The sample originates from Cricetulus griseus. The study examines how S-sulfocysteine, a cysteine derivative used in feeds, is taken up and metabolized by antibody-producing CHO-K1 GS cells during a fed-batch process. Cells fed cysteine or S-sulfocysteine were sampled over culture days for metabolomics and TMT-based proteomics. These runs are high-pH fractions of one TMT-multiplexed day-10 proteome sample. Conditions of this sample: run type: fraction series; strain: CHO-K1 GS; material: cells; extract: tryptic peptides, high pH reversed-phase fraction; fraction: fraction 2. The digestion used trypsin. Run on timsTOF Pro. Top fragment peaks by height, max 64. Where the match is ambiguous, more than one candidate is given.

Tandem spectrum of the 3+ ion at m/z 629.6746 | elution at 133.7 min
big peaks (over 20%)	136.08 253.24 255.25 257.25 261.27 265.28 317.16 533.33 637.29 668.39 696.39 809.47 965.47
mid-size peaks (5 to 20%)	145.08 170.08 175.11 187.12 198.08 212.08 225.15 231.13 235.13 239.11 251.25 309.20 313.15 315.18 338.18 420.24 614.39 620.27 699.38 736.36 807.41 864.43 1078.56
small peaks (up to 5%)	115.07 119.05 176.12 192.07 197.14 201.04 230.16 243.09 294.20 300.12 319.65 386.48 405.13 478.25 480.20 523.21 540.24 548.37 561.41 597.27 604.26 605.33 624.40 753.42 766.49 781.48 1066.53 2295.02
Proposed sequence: (+304.21)-DLYIITGAVPSDYR [confident, 99%]
Modifications: a TMTpro tag on the N-terminus; Calculated monoisotopic mass: 1886.0110 Da; Backbone bonds with an ion: 11 of 13; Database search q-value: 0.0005
Explained peaks: 136.08 is imm Y | 696.39 is b3 | 533.33 is b2 | 809.47 is b4 | 637.29 is y5 | 965.47 is y9 | 668.39 is a3 | 420.24 is b1 | 620.27 is y5-NH3 | 864.43 is y8 | 1078.56 is y10 | 338.18 is y2 | 736.36 is y6 | 807.41 is y7 | 781.48 is a4 | 540.24 is y4 | 523.21 is y4-NH3